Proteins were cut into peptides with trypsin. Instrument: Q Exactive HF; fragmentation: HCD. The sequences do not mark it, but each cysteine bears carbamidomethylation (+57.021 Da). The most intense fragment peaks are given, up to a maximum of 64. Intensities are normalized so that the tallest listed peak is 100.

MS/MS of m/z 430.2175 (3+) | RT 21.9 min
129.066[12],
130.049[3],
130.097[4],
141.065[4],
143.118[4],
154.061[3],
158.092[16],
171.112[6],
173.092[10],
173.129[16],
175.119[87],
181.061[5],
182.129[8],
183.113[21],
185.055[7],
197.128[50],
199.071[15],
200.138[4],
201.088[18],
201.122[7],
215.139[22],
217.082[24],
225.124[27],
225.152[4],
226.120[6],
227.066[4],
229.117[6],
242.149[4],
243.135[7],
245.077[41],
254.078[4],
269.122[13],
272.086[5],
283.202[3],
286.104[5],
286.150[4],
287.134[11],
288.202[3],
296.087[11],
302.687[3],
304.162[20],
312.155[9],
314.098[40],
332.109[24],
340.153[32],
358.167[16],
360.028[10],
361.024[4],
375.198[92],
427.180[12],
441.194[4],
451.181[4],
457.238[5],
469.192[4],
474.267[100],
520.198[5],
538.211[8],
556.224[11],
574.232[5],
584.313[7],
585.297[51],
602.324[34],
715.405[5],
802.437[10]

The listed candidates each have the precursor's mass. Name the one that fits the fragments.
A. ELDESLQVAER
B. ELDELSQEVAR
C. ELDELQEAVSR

A
The number of matched b and y ions is 10 for A, 6 for B and 4 for C.

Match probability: 0.99
Annotation:
143.118,int VA-CO
158.092,y1-NH3
171.112,int VA
173.092,int AE-CO
173.129,int SL-CO
175.119,y1
183.113,int SL-H2O
199.071,int ES-H2O
201.088,int AE
201.122,int SL
215.139,a2
217.082,int ES
225.124,b2-H2O
227.066,int DE-H2O
229.117,int LD
242.149,int LQ
243.135,b2
245.077,int DE
286.150,y2-H2O
287.134,y2-NH3
304.162,y2
314.098,int DES-H2O
332.109,int DES
340.153,b3-H2O
358.167,b3
375.198,y3
457.238,y4-NH3
469.192,b4-H2O
474.267,y4
556.224,b5-H2O
574.232,b5
584.313,y5-H2O
585.297,y5-NH3
602.324,y5
715.405,y6
802.437,y7